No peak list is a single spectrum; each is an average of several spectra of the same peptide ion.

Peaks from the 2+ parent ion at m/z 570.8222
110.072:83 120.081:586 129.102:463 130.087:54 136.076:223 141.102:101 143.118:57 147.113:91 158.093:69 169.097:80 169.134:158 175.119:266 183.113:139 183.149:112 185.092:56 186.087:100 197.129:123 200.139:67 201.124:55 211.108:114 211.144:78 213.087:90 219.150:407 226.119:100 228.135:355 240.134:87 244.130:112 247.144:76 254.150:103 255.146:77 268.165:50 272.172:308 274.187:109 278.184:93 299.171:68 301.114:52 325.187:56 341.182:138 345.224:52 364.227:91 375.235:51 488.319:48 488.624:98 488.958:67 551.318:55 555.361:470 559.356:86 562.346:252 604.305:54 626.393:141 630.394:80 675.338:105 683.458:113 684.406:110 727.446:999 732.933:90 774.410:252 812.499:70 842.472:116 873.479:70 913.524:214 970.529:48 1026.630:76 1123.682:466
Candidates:
1) LNADPAAITVR | 99%
Monoisotopic mass: 1139.6299 Da; Intensity explained: 28%; Cleavages seen: 9 of 10; Order not fixed by the main ion series: L1-N2
What each peak is: 158.093 y1-NH3+, 175.119 y1+, 200.139 a2+, 211.108 b2-NH3+, 228.135 b2+, 240.134 int PAA, 274.187 y2+, 299.171 b3+, 301.114 int NAD, 364.227 y7++, 375.235 y3+, 488.319 y4+, 559.356 y5+, 630.394 y6+, 727.446 y7+, 842.472 y8+

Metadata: Species sampled: Escherichia coli. Frag. method: HCD.